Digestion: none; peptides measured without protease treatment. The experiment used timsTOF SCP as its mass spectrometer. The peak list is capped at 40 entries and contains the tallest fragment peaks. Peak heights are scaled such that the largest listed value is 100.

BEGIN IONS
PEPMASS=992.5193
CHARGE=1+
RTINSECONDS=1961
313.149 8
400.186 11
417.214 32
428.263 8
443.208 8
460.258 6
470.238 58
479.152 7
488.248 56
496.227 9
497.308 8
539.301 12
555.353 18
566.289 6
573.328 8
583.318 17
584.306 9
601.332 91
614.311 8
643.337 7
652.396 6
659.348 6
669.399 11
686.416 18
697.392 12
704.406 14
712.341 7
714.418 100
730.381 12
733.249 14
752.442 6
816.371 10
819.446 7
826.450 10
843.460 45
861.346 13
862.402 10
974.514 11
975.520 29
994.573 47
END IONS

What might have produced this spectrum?
1) SSNKALLEM (99%)

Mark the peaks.
y6 = 704.406, b4 = 417.214, b5 +A = 488.248, b6 +L = 601.332, b7 +L = 714.418, b8 +E = 843.460, b4-NH3 = 400.186, b5-H2O = 470.238, b6-H2O = 583.318, b6-NH3 = 584.306, b7-NH3 = 697.392, a5 = 460.258, a7 = 686.416

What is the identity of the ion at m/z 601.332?
The m/z 601.332 peak is b6, meaning the first 6 residues (SSNKAL), charge 1+.

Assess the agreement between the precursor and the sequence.
theoretical_mz=992.5081; error=+11.3 ppm.